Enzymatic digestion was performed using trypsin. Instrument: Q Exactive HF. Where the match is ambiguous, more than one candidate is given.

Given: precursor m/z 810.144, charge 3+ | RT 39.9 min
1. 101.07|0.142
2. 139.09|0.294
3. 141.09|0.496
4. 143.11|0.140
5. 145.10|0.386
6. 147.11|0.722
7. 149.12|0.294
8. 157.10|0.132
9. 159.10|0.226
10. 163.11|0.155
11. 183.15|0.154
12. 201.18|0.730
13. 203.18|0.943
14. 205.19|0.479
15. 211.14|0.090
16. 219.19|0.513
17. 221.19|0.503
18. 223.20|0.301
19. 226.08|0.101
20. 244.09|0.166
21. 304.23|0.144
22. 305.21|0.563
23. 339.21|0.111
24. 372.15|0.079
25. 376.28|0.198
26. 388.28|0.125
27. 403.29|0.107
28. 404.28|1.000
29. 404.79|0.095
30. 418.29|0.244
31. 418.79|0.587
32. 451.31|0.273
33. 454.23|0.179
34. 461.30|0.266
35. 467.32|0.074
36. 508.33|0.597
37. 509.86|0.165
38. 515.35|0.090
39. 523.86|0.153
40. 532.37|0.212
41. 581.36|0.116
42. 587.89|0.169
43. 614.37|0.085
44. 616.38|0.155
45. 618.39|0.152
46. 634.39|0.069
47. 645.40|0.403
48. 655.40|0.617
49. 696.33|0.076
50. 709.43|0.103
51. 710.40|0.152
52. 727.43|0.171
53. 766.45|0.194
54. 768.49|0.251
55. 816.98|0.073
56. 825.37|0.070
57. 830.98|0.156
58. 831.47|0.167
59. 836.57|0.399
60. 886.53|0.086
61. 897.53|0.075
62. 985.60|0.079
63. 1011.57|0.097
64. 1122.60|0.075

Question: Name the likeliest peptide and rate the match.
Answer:
  (itraq8)-VK(itraq8)PLQDQNELFGK(itraq8): 99%

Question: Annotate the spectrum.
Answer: Imm-Q = 101.07, whole tag = 305.21, a1 = 376.28, b1 = 404.28, b2^2 = 418.79, y1 = 451.31, b3^2 = 467.32, y2 = 508.33, b4-NH3^2 = 515.35, b4^2 = 523.86, b5^2 = 587.89, b6^2 = 645.40, y3 = 655.40, b7^2 = 709.43, b8^2 = 766.45, y4 = 768.49, b9^2 = 830.98, b2 = 836.57, y5 = 897.53, y6 = 1011.57, y7-NH3 = 1122.60

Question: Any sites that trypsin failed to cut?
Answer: The peptide contains none.

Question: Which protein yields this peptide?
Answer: Splicing factor 3a subunit 3 (SF3A3, A0A452FFE9), residues 200 to 212 (shared; other genes: 1).